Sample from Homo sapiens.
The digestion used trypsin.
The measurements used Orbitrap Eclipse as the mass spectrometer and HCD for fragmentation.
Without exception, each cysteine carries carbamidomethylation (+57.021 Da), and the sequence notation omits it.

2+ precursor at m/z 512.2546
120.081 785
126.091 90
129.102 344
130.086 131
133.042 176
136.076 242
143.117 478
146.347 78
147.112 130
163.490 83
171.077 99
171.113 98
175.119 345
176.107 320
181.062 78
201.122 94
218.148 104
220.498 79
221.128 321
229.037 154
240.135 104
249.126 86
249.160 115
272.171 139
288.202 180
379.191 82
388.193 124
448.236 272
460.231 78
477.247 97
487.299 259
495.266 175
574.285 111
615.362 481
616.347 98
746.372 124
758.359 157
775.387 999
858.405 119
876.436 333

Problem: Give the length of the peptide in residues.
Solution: 8 amino acid residues.

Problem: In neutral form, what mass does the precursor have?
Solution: 1022.495 Da [(m/z − 1.00728) × 2].

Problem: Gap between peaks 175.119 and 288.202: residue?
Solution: That is a gap of 113.083, so it matches leucine or isoleucine (L/I) (residue mass 113.084).

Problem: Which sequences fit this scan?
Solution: FTCQQALR 99%

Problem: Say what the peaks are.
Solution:
175.12	y1
288.20	y2
487.30	y4
615.36	y5
775.39	y6
388.19	y6²⁺
876.44	y7
249.13	b2
758.36	y6-NH3
221.13	a2
120.08	immonium F
133.04	immonium C(cam)